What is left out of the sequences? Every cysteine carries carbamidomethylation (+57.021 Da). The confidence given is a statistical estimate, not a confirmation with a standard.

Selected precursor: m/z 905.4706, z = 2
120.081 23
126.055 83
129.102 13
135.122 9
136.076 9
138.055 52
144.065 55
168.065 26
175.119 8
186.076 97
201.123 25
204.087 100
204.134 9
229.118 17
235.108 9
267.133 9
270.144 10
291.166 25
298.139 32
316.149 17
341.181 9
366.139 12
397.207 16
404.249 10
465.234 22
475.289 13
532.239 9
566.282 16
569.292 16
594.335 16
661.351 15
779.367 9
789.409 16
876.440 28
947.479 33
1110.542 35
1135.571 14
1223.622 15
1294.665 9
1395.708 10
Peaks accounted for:
204.134 → y2
291.166 → y3
404.249 → y4
475.289 → y5
661.351 → y7
789.409 → y9
876.440 → y10
947.479 → y11
1110.542 → y12
1223.622 → y13
1294.665 → y14
1395.708 → y15
229.118 → b2
316.149 → b3
129.102 → y1-H2O
465.234 → y11-H2O++
298.139 → b3-H2O
397.207 → b4-H2O
569.292 → b6-H2O
201.123 → a2
136.076 → immonium Y
Peptide: DLSVTALYASGAGEALSGK (90%)
PTMs: none; Formula: C78H128N20O29; Explained intensity: 41%; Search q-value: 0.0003; Taxon: Mus musculus

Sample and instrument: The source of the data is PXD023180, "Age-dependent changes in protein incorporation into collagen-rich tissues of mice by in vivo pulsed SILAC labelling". The sample originates from Mus musculus. Sample details: treatment: pulsed SILAC heavy lysine diet. Proteins were cut into peptides with trypsin. Dissociation method: HCD.